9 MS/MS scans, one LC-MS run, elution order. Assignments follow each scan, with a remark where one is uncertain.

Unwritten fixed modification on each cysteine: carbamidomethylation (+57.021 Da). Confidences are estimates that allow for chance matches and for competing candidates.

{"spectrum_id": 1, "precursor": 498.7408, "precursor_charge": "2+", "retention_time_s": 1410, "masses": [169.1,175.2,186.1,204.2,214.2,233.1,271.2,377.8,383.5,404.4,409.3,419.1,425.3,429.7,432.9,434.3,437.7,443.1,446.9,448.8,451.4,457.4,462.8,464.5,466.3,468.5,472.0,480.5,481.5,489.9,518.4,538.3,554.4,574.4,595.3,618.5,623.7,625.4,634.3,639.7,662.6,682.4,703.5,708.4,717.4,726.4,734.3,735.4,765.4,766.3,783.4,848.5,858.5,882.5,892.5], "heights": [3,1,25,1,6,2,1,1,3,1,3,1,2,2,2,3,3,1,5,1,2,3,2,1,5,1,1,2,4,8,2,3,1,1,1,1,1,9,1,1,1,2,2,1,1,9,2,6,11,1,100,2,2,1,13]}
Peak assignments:
- y5+, 625.4
- y6+ +T, 726.4
- y7+ +G, 783.4
- b2+ +GR, 214.2
- b7+, 735.4
- y7-H2O+, 765.4
- a2+, 186.1
- precursor-H2O++, 489.9
- y7-H2O+ iso1, 766.3
Peptide matches:
1) GRGTYAEDK (60%)

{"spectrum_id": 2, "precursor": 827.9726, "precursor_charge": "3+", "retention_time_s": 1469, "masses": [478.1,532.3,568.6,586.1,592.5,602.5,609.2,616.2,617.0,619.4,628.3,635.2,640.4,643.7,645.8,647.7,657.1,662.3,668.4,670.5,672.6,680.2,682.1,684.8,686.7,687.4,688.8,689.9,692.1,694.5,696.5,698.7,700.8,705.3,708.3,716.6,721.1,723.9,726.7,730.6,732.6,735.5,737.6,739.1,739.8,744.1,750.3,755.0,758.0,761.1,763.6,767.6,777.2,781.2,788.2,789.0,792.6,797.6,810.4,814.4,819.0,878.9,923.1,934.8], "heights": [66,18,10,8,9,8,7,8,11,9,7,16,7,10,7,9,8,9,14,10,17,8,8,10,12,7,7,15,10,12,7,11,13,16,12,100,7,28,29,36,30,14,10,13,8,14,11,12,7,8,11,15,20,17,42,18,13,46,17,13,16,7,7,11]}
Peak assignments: no assignments
Peptide matches: none found

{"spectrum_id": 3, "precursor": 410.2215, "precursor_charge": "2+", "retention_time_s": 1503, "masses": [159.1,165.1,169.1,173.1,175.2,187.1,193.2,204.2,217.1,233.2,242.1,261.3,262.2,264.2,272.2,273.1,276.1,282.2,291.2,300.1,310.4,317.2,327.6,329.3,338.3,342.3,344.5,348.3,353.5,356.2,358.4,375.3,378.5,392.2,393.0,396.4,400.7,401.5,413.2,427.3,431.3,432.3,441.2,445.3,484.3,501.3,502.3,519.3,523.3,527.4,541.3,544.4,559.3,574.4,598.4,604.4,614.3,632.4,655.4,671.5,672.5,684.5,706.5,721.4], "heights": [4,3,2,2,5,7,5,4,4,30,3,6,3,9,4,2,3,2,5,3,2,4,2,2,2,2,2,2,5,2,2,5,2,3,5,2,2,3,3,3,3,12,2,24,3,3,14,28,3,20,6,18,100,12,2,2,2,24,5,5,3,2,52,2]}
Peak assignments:
- y2+ +GK, 204.2
- y3+ +S, 291.2
- y4+ +G, 348.3
- y5+ +P, 445.3
- y6+ +G, 502.3
- y7+ +G, 559.3
- y8+ +F, 706.5
- b2+ +LF, 261.3
- b4+ +GG, 375.3
- y5-H2O+, 427.3
- y6-H2O+, 484.3
- y7-H2O+, 541.3
- b3-H2O+, 300.1
- b7-H2O+, 598.4
- b8-H2O+, 655.4
- a2+, 233.2
- a6+, 501.3
Peptide matches:
1) LFGGPGSGK (99%)
Bonds covered: 7 of 8

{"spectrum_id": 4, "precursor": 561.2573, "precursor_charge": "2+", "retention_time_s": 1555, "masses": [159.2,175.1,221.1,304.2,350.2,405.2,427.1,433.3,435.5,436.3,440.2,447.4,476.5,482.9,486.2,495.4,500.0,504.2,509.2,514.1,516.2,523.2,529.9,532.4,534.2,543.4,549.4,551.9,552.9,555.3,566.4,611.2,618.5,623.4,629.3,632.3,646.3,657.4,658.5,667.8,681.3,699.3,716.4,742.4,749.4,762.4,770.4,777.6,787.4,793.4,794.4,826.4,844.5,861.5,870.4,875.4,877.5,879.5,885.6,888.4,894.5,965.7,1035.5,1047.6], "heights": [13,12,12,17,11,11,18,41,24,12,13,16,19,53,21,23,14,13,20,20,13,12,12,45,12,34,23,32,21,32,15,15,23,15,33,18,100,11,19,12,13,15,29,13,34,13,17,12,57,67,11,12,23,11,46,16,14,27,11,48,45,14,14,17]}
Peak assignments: no assignments
Peptide matches: unidentified

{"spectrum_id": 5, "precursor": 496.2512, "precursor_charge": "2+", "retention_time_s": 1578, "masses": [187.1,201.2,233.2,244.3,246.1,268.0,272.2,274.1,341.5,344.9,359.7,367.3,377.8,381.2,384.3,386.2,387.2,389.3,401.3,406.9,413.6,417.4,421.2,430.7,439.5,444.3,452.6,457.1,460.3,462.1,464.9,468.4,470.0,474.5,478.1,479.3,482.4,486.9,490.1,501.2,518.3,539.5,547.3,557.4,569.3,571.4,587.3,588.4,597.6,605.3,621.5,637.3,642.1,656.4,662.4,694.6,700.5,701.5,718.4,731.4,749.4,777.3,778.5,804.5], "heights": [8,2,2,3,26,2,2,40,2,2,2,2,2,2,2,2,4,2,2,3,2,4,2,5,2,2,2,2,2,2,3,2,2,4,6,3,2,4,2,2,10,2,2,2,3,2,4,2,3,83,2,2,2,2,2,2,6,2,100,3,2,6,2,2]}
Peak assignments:
- y3+ +QNR, 417.4
- y4+ +T, 518.3
- y5+ +S, 605.3
- y6+ +I, 718.4
- b2+ +SW, 274.1
- b3+ +I, 387.2
- y2-NH3+, 272.2
- y5-H2O+, 587.3
- y6-H2O+, 700.5
- b5-H2O+, 557.4
- a2+, 246.1
- y6-H2O+ iso1, 701.5
Peptide matches:
1) SWISTQNR (90%)
Bonds covered: 4 of 7

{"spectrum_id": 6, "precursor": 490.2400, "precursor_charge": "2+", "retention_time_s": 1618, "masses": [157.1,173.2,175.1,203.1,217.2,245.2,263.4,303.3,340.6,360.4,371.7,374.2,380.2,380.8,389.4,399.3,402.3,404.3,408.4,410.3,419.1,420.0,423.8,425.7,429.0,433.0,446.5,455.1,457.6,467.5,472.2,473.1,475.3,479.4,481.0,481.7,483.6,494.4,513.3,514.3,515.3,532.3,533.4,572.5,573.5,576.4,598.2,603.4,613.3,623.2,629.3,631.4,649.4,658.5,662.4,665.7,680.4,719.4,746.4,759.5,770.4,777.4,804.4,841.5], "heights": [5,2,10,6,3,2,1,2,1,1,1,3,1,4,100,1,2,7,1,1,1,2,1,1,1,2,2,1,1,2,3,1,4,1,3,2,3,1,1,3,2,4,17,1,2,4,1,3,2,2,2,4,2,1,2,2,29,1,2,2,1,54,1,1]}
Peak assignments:
- y4+, 404.3
- y5+ +E, 533.4
- y6+ +F, 680.4
- y7+ +P, 777.4
- y7++, 389.4
- b2+ +SD, 203.1
- y7-H2O+, 759.5
- a2+, 175.1
Peptide matches:
1) SDPFETGVK (95%)
Bonds covered: 4 of 8

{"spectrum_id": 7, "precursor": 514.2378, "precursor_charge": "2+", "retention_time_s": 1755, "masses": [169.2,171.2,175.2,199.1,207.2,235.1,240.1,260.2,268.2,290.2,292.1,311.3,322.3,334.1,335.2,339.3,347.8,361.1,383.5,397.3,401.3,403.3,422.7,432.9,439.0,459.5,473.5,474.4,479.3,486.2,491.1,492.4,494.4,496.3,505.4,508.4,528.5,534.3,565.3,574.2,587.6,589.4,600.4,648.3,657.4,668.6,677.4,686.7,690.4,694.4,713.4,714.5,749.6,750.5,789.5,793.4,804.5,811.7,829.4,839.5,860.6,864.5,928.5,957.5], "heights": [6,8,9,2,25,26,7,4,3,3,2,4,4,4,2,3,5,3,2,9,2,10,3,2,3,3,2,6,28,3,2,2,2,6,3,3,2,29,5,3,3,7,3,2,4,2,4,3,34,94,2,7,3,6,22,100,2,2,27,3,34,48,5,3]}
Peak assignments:
- y1+ +R, 175.2
- y2+ +D, 290.2
- y3+ +L, 403.3
- y4+ +M, 534.3
- y5+ +C, 694.4
- y6+ +V, 793.4
- y6++, 397.3
- y7+ +A, 864.5
- b2+ +YA, 235.1
- y5-NH3+, 677.4
- a2+, 207.2
Peptide matches:
1) YAVCMLDR (98%)
Bonds covered: 7 of 7

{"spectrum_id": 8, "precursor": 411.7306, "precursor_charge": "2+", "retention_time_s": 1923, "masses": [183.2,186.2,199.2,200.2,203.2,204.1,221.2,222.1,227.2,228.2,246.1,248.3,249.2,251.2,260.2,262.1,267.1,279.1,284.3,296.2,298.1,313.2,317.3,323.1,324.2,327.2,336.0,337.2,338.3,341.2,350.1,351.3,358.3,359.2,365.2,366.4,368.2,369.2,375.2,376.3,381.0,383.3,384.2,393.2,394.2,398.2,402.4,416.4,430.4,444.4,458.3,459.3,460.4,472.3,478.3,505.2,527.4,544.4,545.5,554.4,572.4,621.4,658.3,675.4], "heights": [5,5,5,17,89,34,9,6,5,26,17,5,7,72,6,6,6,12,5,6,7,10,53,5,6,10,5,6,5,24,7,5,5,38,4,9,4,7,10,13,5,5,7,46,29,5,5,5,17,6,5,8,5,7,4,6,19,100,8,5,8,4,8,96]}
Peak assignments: no assignments
Peptide matches: no peptide assigned

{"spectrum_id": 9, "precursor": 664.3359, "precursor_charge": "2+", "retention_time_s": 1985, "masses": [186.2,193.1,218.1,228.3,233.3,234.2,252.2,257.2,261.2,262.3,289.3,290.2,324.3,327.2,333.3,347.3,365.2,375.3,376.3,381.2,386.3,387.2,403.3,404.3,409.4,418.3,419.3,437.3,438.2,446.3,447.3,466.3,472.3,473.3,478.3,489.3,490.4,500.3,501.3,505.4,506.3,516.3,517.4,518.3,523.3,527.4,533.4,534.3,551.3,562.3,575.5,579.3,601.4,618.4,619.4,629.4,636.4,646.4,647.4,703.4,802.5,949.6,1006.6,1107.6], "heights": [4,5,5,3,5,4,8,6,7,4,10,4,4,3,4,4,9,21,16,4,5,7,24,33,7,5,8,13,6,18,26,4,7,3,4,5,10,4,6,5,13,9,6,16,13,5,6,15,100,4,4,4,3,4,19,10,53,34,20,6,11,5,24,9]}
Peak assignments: no assignments
Peptide matches: none found

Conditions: The study cultivates the Antarctic nanohaloarchaeon Candidatus Nanohaloarchaeum antarcticus and shows it depends on the haloarchaeal host Halorubrum lacusprofundi. Proteomics of an enrichment co-culture rich in the nanohaloarchaeon assessed its metabolic pathways and the very large SPEARE protein. Protein from one culture was separated by gel electrophoresis into molecular-weight slices, and each slice was analysed. Cell pellet bead-beaten in RIPA buffer; proteins separated on 3-8% Tris-acetate gel, silver-stained, sliced by size range, reduced, alkylated, trypsin-digested in gel; nanoLC-MS/MS on Orbitrap Fusion Lumos. Conditions of this sample: run type: fraction series; organism: Candidatus Nanohaloarchaeum antarcticus with Halorubrum lacusprofundi (enrichment co-culture); material: cells (whole cell protein extract); extract: SDS-PAGE gel slice, in-gel trypsin digest; fraction: gel slice 175-315 kDa. The sample was digested using trypsin. Acquired on Orbitrap Fusion Lumos. MS2 resolution: low (0.5 m/z tolerance).